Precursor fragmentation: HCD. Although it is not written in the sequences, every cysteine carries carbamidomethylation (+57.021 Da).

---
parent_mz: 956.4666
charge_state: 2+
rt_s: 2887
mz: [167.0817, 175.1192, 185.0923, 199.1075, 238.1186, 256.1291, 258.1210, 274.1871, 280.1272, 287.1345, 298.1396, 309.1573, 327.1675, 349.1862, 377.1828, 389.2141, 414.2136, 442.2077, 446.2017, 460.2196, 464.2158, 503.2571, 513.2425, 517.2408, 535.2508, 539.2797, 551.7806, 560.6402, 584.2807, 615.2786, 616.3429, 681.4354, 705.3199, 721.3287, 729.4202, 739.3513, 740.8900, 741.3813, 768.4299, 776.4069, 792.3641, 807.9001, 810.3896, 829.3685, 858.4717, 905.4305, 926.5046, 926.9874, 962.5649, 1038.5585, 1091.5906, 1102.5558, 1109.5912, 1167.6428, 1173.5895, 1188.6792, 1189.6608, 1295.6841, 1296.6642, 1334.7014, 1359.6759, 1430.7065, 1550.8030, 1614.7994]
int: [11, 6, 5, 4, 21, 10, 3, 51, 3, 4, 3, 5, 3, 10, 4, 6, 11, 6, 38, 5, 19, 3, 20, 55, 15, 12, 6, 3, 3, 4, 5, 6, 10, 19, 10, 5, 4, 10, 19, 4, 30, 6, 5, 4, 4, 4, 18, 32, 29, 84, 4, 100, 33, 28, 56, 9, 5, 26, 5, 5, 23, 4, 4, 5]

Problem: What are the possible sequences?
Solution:
1. EPAPSAWAPM(ox)ELQVDVR | 99%

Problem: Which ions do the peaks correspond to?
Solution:
y1: 175.1192
y2: 274.1871
y3: 389.2141
y5: 616.3429
y6: 729.4202
y7: 858.4717
y8 2+: 503.2571
y9: 1102.5558
y9 2+: 551.7806
y10: 1173.5895
y11: 1359.6759
y12: 1430.7065
y14: 1614.7994
y14 2+: 807.9001
b3: 298.1396
b7: 739.3513
b8: 810.3896
y9-CH4SO: 1038.5585
y10-CH4SO: 1109.5912
y14-CH4SO: 1550.8030
b3-H2O: 280.1272
b4-H2O: 377.1828
b5-H2O: 464.2158
b6-H2O: 535.2508
b7-H2O: 721.3287
b8-H2O: 792.3641
a2: 199.1075
internal-PS-H2O: 167.0817
internal-PS: 185.0923
internal-APS-H2O: 238.1186
internal-APS: 256.1291
internal-APSA: 327.1675
internal-PSAW: 442.2077
internal-PSAWA: 513.2425
internal-PM(ox)ELQ: 615.2786

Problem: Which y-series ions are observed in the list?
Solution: y1, y2, y3, y5, y6, y7, y8, y9, y10, y11, y12 and y14.

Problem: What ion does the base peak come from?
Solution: m/z 1102.5558 corresponds to y9, i.e. the last 9 residues (PMELQVDVR), charge 1+.

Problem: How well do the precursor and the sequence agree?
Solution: Taking 956.4671 as the calculated m/z, the error equals -0.5 ppm.

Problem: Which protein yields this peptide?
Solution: Killer cell lectin-like receptor subfamily G member 2 (KLRG2, A4D1S0), residues 113 to 129.